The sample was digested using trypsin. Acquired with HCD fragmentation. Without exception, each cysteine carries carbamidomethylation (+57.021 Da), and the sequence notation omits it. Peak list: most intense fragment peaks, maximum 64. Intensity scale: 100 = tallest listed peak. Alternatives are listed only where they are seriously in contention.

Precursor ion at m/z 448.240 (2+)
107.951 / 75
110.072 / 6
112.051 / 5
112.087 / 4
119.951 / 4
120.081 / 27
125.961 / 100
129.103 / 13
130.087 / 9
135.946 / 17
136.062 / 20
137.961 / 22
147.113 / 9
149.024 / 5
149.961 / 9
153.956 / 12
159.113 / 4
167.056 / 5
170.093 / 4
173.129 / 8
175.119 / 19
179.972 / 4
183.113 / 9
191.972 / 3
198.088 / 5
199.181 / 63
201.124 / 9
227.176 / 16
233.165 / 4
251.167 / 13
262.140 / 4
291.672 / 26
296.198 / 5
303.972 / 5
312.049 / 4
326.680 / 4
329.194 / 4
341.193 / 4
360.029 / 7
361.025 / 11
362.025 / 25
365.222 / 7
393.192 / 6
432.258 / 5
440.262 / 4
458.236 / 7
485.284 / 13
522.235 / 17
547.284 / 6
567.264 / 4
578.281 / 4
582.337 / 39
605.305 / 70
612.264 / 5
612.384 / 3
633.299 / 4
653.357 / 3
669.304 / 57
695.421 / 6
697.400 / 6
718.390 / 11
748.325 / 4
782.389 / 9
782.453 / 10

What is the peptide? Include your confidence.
{"LLFEM[Oxidation]AR": 0.99}

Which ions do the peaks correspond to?
  112.087 imm R-NH3
  120.081 imm F
  175.119 y(1)
  199.181 a(2)
  227.176 b(2)
  329.194 y(3)-CH4SO
  393.192 y(3)
  458.236 y(4)-CH4SO
  522.235 y(4)
  605.305 y(5)-CH4SO
  669.304 y(5)
  718.390 y(6)-CH4SO
  782.389 y(6)